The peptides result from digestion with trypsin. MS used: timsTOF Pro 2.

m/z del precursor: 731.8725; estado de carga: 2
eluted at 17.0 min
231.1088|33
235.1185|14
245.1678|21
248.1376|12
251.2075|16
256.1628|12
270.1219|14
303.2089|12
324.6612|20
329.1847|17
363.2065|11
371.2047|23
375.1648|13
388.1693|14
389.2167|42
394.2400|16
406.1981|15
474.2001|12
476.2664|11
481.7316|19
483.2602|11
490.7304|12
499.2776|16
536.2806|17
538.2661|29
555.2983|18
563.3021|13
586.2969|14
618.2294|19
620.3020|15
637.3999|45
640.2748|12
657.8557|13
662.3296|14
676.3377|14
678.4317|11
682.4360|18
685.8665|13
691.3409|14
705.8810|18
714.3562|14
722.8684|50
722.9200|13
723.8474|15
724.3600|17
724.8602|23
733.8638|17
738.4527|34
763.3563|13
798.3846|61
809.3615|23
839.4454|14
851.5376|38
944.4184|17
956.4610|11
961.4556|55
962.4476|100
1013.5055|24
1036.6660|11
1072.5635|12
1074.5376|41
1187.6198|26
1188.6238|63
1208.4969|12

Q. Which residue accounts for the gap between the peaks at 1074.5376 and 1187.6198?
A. The residue matching the gap of 113.0822 is leucine or isoleucine (L/I), residue mass 113.0841.

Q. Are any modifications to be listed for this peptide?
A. Modifications to report: none.

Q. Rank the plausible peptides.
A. QFLIYNEDHKR
Confidence: 0.99

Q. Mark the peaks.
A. y2+ +KR = 303.2089 | y4+ +DH = 555.2983 | y6+ +NE = 798.3846 | y7+ +Y = 961.4556 | y8+ +I = 1074.5376 | y9+ +L = 1187.6198 | b3+ +QFL = 389.2167 | y4-NH3+ = 538.2661 | y7-NH3+ = 944.4184 | b3-H2O+ = 371.2047 | a2+ = 248.1376 | precursor-H2O++ = 722.8684

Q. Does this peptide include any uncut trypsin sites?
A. 1, namely after K10.